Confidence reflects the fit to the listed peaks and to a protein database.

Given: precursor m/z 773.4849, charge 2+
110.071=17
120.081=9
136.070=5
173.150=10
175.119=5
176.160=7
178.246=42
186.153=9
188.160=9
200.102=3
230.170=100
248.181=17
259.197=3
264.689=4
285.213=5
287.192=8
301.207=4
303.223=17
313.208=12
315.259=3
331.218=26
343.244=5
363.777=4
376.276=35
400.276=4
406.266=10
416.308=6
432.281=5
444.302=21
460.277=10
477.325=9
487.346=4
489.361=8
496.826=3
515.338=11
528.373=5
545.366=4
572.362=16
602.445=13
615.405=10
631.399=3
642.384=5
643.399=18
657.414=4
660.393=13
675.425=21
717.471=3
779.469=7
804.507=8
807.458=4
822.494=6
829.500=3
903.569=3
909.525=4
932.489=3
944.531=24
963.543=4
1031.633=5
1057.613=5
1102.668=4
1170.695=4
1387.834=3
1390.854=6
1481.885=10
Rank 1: (+229.16)-TLAGAVSDLLK(+229.16)
Estimated confidence: firm
Annotation:
110.071=17 n/a
120.081=9 n/a
136.070=5 n/a
173.150=10 n/a
175.119=5 n/a
176.160=7 n/a
178.246=42 n/a
186.153=9 n/a
188.160=9 n/a
200.102=3 internal AGA
230.170=100 intact tag
248.181=17 n/a
259.197=3 n/a
264.689=4 n/a
285.213=5 n/a
287.192=8 n/a
301.207=4 n/a
303.223=17 a1
313.208=12 n/a
315.259=3 n/a
331.218=26 b1
343.244=5 n/a
363.777=4 n/a
376.276=35 y1
400.276=4 n/a
406.266=10 n/a
416.308=6 a2
432.281=5 n/a
444.302=21 b2
460.277=10 n/a
477.325=9 n/a
487.346=4 a3
489.361=8 y2
496.826=3 n/a
515.338=11 b3
528.373=5 n/a
545.366=4 n/a
572.362=16 b4
602.445=13 y3
615.405=10 a5
631.399=3 n/a
642.384=5 n/a
643.399=18 b5
657.414=4 n/a
660.393=13 n/a
675.425=21 n/a
717.471=3 y4
779.469=7 n/a
804.507=8 y5
807.458=4 n/a
822.494=6 n/a
829.500=3 b7
903.569=3 y6
909.525=4 n/a
932.489=3 n/a
944.531=24 b8
963.543=4 n/a
1031.633=5 y8
1057.613=5 b9
1102.668=4 y9
1170.695=4 b10
1387.834=3 n/a
1390.854=6 n/a
1481.885=10 n/a

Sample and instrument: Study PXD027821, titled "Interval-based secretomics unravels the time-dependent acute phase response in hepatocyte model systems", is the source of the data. The biological source of the sample is Homo sapiens. The sample: material: secretome (cell culture supernatant). The sample was digested using trypsin. The mass spectrometer used for acquisition was Q Exactive.